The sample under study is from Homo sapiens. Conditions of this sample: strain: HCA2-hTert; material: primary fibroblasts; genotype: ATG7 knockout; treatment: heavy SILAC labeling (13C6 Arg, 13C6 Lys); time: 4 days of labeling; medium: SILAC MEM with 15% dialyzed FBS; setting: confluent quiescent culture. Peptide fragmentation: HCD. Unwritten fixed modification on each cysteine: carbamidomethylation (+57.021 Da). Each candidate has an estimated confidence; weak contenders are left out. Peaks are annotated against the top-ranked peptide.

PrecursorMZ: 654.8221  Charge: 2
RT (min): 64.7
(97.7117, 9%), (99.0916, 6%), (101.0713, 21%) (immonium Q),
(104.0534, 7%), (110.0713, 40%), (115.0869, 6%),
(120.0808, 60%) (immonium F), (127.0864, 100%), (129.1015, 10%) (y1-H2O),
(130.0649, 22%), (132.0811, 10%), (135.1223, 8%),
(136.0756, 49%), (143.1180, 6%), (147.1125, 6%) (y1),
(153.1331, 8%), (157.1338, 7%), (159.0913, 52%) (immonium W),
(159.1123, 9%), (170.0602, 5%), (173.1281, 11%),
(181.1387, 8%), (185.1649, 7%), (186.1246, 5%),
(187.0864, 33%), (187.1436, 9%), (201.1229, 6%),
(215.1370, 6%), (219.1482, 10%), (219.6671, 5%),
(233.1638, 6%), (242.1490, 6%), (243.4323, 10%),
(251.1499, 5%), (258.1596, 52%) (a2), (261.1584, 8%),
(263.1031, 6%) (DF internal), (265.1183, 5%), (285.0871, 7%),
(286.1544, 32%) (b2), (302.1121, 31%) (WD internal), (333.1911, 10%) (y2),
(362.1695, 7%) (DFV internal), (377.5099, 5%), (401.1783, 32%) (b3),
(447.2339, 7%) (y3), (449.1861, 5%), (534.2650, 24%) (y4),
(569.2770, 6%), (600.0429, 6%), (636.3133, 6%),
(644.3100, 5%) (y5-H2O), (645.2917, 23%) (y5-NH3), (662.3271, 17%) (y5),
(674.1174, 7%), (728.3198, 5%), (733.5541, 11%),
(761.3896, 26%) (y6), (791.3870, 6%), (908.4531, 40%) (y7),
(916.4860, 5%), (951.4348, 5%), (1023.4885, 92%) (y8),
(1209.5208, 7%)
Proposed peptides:
- VWDFVQSNWK, secure, 99%
Modifications: none; Elemental formula: C63H85N15O16; Matched intensity: 52%; Protein match: Aminopeptidase N (ANPEP, P15144); Precursor neutral mass: 1307.630 Da; Order not fixed by the main ion series: V1-W2